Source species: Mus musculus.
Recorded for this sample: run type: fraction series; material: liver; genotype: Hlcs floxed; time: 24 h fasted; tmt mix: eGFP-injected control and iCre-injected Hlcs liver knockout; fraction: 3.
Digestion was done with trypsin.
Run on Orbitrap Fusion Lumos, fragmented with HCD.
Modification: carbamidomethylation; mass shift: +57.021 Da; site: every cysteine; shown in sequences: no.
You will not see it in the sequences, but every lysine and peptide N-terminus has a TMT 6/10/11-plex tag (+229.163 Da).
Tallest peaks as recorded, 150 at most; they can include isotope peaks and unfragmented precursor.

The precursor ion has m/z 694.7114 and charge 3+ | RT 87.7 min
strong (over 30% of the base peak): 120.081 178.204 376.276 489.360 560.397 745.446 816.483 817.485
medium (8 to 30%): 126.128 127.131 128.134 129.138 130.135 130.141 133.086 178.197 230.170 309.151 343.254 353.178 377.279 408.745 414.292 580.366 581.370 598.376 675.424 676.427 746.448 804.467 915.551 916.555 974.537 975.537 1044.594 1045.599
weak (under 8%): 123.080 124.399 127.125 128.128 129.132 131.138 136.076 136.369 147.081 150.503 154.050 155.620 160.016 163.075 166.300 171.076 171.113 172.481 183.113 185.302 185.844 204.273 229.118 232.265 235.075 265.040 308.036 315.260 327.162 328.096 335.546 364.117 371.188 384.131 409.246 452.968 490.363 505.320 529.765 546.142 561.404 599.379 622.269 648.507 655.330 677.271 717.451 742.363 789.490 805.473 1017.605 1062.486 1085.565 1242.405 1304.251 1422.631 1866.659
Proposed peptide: IAPSFAVESM[+15.9949]EDALK
Posterior probability: 99%
Also possible: none found
Modifications: oxidation on M10
Elemental formula: C87[13C]8H154N18[15N]2O29S
Theoretical neutral mass: 2081.1120 Da
Source protein: Carbamoyl-phosphate synthase [ammonia], mitochondrial (Cps1, Q8C196)
Location: 561-575
Organism: Mus musculus
Peak labels: 376.276 is y1; 489.360 is y2; 560.397 is y3; 675.424 is y4; 804.467 is y5; 343.254 is b1; 414.292 is b2; 598.376 is b4; 745.446 is b5; 816.483 is b6; 915.551 is b7; 1044.594 is b8; 974.537 is y7-CH4SO; 580.366 is b4-H2O; 315.260 is a1; 717.451 is a5; 171.113 is int(AV); 229.118 is int(VE); 235.075 is int(SM[+15.9949]); 364.117 is int(ESM[+15.9949]); 120.081 is imm. F; 230.170 is intact tag; 126.128 is reporter ion; 127.125 is reporter ion; 127.131 is reporter ion; 128.128 is reporter ion; 128.134 is reporter ion; 129.132 is reporter ion; 129.138 is reporter ion; 130.135 is reporter ion; 130.141 is reporter ion; 131.138 is reporter ion; 377.279 is y1 isotope; 490.363 is y2 isotope; 561.404 is y3 isotope; 581.370 is b4-H2O isotope; 599.379 is b4 isotope; 676.427 is y4 isotope; 746.448 is b5 isotope; 805.473 is y5 isotope; 817.485 is b6 isotope; 975.537 is y7-CH4SO isotope